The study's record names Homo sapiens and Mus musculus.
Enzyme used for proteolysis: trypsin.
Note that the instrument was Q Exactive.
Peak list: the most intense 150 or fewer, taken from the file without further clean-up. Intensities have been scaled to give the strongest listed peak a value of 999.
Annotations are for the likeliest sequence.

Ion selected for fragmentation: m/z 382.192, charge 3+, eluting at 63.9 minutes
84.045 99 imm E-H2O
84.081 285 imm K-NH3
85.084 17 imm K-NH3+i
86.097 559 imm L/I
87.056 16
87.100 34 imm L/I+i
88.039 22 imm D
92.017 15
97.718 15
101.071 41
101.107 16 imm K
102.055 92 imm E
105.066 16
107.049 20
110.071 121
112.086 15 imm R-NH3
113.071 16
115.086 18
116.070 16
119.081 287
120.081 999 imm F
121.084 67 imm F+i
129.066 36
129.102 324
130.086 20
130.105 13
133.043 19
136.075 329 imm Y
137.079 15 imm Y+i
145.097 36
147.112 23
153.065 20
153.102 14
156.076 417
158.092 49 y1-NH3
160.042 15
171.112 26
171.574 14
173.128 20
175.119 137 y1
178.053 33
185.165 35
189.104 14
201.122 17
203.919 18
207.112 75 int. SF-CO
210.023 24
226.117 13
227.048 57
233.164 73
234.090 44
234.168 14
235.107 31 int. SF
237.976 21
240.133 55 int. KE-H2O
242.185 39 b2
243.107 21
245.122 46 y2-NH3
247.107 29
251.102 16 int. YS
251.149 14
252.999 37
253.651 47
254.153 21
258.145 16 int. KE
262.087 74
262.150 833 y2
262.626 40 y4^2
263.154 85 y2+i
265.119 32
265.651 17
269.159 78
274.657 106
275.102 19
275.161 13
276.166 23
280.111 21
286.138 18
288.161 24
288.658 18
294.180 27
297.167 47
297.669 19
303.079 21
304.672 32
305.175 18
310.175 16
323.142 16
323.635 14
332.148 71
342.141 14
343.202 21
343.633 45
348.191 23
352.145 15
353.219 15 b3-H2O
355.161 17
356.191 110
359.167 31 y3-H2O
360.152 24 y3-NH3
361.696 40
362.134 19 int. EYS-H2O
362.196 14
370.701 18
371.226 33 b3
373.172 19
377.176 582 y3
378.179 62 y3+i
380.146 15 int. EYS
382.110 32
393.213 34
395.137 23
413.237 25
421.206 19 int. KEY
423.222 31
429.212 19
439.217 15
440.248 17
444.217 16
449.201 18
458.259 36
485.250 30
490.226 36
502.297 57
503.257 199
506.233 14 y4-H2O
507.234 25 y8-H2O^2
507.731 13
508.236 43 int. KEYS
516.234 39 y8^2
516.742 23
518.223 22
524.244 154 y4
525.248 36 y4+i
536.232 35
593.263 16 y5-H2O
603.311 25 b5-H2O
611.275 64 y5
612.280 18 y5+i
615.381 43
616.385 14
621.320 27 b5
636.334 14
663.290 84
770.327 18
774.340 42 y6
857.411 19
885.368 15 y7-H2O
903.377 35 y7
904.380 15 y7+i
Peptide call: LKEYSFDSR (very high)
Share of listed intensity explained: 57%; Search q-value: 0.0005; Measured neutral mass: 1143.554 Da